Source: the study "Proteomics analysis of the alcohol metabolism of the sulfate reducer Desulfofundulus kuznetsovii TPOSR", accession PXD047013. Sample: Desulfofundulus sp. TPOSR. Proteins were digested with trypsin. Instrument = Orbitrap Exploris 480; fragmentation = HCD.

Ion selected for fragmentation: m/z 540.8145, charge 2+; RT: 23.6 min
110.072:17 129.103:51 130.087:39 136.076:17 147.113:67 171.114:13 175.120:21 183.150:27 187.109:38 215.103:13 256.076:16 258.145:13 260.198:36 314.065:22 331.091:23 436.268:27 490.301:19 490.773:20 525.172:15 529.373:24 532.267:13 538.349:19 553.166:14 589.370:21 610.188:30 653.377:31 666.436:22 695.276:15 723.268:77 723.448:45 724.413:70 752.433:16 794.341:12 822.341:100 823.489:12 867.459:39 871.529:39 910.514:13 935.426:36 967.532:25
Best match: LGSVADIIHR
Estimated probability: 99%
Molecular formula: C47H81N15O14
Theoretical neutral mass: 1079.6087 Da
Error: +5.3 ppm
Bonds covered: 7 of 9
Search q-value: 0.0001
Observed mass: 1079.614 Da
Explained peaks:
y6: 724.413
y5: 653.377
y9: 967.532
y1: 175.120
y4: 538.349
immonium H: 110.072
b3: 258.145
y8: 910.514
b2: 171.114
y7: 823.489